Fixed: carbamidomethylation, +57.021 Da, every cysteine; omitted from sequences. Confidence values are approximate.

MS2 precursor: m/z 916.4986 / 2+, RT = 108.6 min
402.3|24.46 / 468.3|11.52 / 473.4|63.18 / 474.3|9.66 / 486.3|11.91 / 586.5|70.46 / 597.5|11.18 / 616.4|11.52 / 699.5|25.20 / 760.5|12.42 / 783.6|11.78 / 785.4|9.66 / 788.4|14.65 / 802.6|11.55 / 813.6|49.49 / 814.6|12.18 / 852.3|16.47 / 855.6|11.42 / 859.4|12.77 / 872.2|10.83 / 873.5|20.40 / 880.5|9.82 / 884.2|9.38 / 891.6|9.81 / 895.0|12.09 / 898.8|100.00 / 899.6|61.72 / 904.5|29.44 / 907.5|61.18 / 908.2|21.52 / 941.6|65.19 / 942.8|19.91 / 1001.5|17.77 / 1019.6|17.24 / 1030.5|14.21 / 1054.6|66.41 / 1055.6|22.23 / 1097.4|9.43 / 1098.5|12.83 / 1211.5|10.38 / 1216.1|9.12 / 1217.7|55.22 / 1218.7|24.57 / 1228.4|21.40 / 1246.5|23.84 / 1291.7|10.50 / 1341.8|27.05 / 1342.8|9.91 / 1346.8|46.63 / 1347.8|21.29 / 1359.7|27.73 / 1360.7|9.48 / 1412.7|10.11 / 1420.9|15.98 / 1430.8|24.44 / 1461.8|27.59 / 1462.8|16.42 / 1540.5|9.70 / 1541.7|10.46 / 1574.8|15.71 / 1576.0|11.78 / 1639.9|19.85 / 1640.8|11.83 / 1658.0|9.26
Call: EKIDEYLQNIIAQVR (prob. 0.99)
Modifications: none
Chemical formula: C81H134N22O26
Precursor error: -0.7 ppm
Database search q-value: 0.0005
From protein: DNA-directed RNA polymerase I subunit RPA135 (RPA135, P22138)
Position in protein: 415-429
Organism: Saccharomyces cerevisiae
Measured neutral mass: 1830.983 Da
Order taken from the database: E1-K2, Q13-V14
What each peak is:
586.5 → y(5)+
1054.6 → y(9)+
941.6 → y(8)+
473.4 → y(4)+
907.5 → prec-H2O++
1217.7 → y(10)+
813.6 → y(7)+
1346.8 → y(11)+
1359.7 → b(11)+
1461.8 → y(12)+
1341.8 → b(11)-H2O+
699.5 → y(6)+
1218.7 → y(10)+ iso1
402.3 → y(3)+
1430.8 → b(12)+
1055.6 → y(9)+ iso1
1347.8 → y(11)+ iso1
873.5 → b(7)-H2O+
942.8 → y(8)+ iso1
1639.9 → b(14)-H2O+
1001.5 → b(8)-H2O+
1019.6 → b(8)+
1462.8 → y(12)+ iso1
1574.8 → y(13)+
760.5 → b(6)-H2O+
814.6 → y(7)+ iso1
486.3 → b(4)+
1640.8 → b(14)-H2O+ iso1
1576.0 → y(13)+ iso1
468.3 → b(4)-H2O+
1412.7 → b(12)-H2O+
1342.8 → b(11)-H2O+ iso1
474.3 → y(4)+ iso1
1360.7 → b(11)+ iso1
1658.0 → b(14)+

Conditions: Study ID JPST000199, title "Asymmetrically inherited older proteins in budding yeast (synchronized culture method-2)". Material from Saccharomyces cerevisiae was analysed. The study seeks yeast proteins whose older copies are preferentially retained by mother cells at division, which may contribute to replicative aging. Virgin G1 cells were grown through one synchronized cycle while newly synthesized proteins were labelled with stable-isotope amino acids; mother and daughter cells were then separated and their proteomes analysed in three datasets, each fractionated. Sample details: run type: fraction series; material: daughter cells; time: one synchronized cell cycle from virgin G1 cells; fraction: 4. Proteolytic enzyme: trypsin. Mass spectrometer: LTQ Orbitrap. Fragment masses are of low resolution, good to about 0.5 m/z.